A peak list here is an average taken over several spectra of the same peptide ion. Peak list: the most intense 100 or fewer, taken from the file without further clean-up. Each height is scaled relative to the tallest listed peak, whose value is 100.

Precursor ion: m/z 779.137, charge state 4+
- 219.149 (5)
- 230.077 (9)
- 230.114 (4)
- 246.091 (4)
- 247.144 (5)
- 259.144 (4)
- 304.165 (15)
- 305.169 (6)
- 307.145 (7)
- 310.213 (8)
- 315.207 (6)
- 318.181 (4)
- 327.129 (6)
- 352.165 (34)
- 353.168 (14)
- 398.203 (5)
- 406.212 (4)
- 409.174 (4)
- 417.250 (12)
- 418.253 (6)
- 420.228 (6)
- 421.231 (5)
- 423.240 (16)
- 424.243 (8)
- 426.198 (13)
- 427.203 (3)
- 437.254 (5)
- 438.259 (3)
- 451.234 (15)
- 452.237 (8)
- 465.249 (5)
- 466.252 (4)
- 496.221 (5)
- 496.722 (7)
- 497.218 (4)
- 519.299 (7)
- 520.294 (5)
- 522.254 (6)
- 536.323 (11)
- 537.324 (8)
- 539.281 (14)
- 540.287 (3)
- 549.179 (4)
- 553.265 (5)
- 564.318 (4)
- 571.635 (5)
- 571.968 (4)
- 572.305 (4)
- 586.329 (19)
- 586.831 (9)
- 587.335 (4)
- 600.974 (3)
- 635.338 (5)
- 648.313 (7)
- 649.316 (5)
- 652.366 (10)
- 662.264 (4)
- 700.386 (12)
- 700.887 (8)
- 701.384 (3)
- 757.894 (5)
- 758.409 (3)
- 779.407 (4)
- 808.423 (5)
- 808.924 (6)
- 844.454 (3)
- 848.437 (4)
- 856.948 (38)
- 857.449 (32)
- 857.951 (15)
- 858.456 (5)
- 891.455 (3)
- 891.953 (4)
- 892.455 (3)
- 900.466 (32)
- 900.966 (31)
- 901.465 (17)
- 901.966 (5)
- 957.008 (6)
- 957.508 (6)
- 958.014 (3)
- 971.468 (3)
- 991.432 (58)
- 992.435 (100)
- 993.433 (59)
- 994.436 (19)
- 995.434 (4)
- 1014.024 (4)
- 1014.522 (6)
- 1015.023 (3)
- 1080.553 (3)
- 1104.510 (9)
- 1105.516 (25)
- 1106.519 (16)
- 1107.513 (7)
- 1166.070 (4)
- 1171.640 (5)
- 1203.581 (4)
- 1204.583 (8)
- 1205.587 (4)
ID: DNPVLIMGDMN[Deamidated]ISPTDLDIGIGEENRKR [0.99]
Chemical formula: C130H217N37O47S2; Matched intensity: 39%; Cleavages seen: 13 of 27; Protein: Exodeoxyribonuclease III (xthA, P09030); Protein positions: 143-170; Organism: Escherichia coli
Assignments:
y(15)++: 856.948
y(16)++: 900.466
y(15)++ isotope: 857.449
y(16)++ isotope: 900.966
y(10)++: 586.329
y(16)++ 2nd isotope: 901.465
y(15)++ 2nd isotope: 857.951
b(5)+: 539.281
b(4)+: 426.198
y(12)++: 700.386
b(6)+: 652.366
y(10)++ isotope: 586.831
b(2)+: 230.077
int PVL: 310.213
y(12)++ isotope: 700.887
y(17)++: 957.008
y(17)++ isotope: 957.508
b(3)+: 327.129
b(5)-NH3+: 522.254
y(18)++: 1014.522
y(14)++ isotope: 808.924
y(14)++: 808.423
y(13)++: 757.894
y(15)++ 3rd isotope: 858.456
y(16)++ 3rd isotope: 901.966
y(10)+: 1171.640
a(4)+: 398.203
b(6)-NH3+: 635.338
y(15)+++: 571.635
y(10)++ 2nd isotope: 587.335
y(15)-NH3++: 848.437
y(16)-NH3++: 891.953
y(15)+++ isotope: 571.968
b(4)-NH3+: 409.174
y(15)+++ 2nd isotope: 572.305
b(5)+ isotope: 540.287
y(16)-H2O++: 891.455
y(17)++ 2nd isotope: 958.014
y(16)-NH3++ isotope: 892.455
y(18)++ isotope: 1015.023
y(12)++ 2nd isotope: 701.384
b(4)+ isotope: 427.203

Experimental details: Organism(s): Escherichia coli. Fragmented using HCD.